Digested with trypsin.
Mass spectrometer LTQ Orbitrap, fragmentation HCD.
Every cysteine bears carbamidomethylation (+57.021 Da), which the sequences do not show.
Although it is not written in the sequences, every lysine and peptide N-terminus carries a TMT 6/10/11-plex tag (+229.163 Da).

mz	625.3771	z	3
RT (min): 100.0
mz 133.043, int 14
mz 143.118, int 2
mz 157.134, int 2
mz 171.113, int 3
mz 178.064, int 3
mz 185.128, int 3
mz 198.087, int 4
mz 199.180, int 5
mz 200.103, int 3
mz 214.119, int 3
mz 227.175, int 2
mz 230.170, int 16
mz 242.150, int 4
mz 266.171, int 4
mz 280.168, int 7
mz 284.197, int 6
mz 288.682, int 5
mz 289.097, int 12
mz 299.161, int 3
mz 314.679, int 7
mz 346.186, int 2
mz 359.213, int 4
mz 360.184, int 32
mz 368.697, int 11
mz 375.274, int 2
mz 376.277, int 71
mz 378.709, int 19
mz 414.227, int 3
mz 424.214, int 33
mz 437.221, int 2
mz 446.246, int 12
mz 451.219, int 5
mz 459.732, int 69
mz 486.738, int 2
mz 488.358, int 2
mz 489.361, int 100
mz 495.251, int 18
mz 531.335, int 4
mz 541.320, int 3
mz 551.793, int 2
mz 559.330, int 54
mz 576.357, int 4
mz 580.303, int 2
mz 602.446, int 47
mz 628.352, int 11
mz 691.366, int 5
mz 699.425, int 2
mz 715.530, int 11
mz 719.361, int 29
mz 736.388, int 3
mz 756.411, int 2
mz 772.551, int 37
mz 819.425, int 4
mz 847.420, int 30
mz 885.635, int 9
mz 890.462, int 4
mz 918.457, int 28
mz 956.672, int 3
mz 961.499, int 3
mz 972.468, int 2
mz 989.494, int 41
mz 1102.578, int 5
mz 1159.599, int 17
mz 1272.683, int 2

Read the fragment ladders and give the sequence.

The precursor is at m/z 625.3771, its charge is 3+, and its neutral mass is 1873.109 Da.

y ladder (C-terminus first), start = water + proton (19.018):
y1 376.277: +357.259 = K(+229.16)
y2 489.361: +113.084 = L/I
y3 602.446: +113.085 = L/I
y4 715.530: +113.084 = L/I
y5 772.551: +57.021 = G
y6 885.635: +113.084 = L/I
y7 956.672: +71.037 = A
Last y ion to whole peptide (MH+): 917.44 = an unresolved gap

The b ions, taken from the N-terminus, build up from a proton (1.007):
b1 359.213: +358.206 = E with the terminal +229.16
b2 446.246: +87.033 = S
b3 559.330: +113.084 = L/I
b4 719.361: +160.031 = C(+57.02)
b5 847.420: +128.059 = Q
b6 918.457: +71.037 = A
b7 989.494: +71.037 = A
b8 1102.578: +113.084 = L/I
b9 1159.599: +57.021 = G
b10 1272.683: +113.084 = L/I
From the last b ion to the whole peptide (MH+, less water): 583.42 = an unresolved gap

The spectrum is assigned to ESLCQAALGLILK, calculated mass 1873.111 Da. The ladders do not distinguish L from I.

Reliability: high, 99%
Peaks accounted for:
376.277 y1
489.361 y2
602.446 y3
715.530 y4
772.551 y5
885.635 y6
956.672 y7
359.213 b1
446.246 b2
559.330 b3
719.361 b4
847.420 b5
918.457 b6
989.494 b7
1102.578 b8
1159.599 b9
1272.683 b10
541.320 b3-H2O
972.468 b7-NH3
531.335 a3
691.366 a4
819.425 a5
890.462 a6
961.499 a7
143.118 int LG-CO
157.134 int AL-CO
171.113 int LG
185.128 int AL
199.180 int LI-CO
200.103 int QA
227.175 int LI
242.150 int ALG
284.197 int LGL
289.097 int CQ
133.043 immonium C(cam)
230.170 whole tag